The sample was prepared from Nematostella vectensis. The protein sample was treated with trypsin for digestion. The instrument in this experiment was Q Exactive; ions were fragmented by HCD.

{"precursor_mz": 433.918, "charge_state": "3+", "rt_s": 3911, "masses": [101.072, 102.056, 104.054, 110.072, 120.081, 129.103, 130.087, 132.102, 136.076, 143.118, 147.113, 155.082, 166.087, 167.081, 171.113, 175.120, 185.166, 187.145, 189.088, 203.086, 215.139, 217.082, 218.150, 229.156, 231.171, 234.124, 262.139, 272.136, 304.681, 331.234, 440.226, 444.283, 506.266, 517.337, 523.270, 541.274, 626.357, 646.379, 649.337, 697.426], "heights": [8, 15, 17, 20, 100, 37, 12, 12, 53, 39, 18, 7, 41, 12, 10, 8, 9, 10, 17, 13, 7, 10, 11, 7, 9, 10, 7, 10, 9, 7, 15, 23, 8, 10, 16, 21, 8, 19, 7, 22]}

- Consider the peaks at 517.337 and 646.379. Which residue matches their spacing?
  It works out to 129.042, which fits glutamate (E) (residue mass 129.043).

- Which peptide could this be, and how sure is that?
  * RDPATIESVLAK [high, 99%]

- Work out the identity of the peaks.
  Imm-E 102.056, y1-H2O 129.103, y1-NH3 130.087, y1 147.113, y2 218.150, b2 272.136, y3 331.234, b4 440.226, y5 517.337, b5 541.274, y6 646.379

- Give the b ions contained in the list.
  b2, b4 and b5.